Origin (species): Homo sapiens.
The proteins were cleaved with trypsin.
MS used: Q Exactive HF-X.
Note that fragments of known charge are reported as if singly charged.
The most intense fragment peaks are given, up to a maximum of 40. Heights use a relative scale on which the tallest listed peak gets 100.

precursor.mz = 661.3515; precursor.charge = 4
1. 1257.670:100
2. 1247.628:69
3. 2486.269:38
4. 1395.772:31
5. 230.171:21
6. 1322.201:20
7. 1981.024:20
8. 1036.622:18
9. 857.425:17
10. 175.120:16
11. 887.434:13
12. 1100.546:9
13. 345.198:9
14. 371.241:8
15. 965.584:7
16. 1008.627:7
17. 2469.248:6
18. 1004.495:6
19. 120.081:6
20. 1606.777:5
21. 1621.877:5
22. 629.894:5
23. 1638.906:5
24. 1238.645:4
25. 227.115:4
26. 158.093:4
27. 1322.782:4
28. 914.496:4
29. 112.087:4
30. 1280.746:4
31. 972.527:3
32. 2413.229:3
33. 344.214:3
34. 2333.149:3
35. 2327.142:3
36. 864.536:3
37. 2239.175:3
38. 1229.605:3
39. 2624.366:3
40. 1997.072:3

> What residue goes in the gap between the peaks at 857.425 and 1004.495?
The spacing of 147.070 matches phenylalanine (F), whose residue mass is 147.068.

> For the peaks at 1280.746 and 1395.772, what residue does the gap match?
Delta = 115.026; match: aspartate (D) (residue mass 115.027).

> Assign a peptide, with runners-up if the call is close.
[TMT6plex]-NYK[TMT6plex]TAPFDSRFPNQNQTR (0.99)

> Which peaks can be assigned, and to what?
175.12,y1
857.43,y7
1004.50,y8
1247.63,y10
1606.78,y13
344.21,b1
864.54,b3
965.58,b4
1036.62,b5
1280.75,b7
1395.77,b8
1638.91,b10
1997.07,b13
2239.18,b15
158.09,y1-NH3
1621.88,b10-NH3
1008.63,a5
112.09,immonium R-NH3
120.08,immonium F
230.17,cleaved tag

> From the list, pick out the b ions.
b1, b3, b4, b5, b7, b8, b10, b13 and b15.

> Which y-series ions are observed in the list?
y1, y7, y8, y10 and y13.